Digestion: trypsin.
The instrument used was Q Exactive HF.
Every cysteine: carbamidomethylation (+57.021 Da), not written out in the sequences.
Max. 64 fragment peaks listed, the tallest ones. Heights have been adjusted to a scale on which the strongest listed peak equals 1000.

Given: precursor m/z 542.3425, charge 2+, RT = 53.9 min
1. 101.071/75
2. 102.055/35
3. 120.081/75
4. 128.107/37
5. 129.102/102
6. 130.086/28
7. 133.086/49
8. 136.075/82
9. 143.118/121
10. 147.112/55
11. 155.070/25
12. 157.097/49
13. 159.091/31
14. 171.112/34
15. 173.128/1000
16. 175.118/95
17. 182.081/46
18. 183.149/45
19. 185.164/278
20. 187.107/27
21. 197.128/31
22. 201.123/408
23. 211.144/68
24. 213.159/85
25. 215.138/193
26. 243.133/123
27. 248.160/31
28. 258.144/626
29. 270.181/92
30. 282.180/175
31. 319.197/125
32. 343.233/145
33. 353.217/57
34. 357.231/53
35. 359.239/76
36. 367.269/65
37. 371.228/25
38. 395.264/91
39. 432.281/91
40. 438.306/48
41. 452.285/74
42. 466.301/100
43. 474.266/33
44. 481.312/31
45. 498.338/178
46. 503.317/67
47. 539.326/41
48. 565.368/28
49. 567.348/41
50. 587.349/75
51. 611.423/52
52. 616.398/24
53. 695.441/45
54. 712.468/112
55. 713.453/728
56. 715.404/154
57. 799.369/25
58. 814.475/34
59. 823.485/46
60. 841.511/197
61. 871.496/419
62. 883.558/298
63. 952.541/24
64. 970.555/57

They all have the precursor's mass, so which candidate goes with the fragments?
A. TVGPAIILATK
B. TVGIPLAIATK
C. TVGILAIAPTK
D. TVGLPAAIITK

Option B.

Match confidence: 0.99
Peak assignments:
  173.128 a2
  713.453 y7
  258.144 b3
  201.123 b2
  883.558 y9
  282.180 internal PLA
  343.233 a4
  319.197 y3
  143.118 internal GI-CO
  129.102 y1-H2O
  466.301 internal PLAIA
  270.181 internal VGI
  395.264 internal IPLA
  432.281 y4
  211.144 internal IP
  503.317 y5
  353.217 b4-H2O
  147.112 y1
  357.231 y7++
  157.097 internal VG
  183.149 internal IP-CO
  695.441 y7-H2O
  567.348 internal PLAIAT
  171.112 internal GI
  248.160 y2
  130.086 y1-NH3
  371.228 b4
  616.398 y6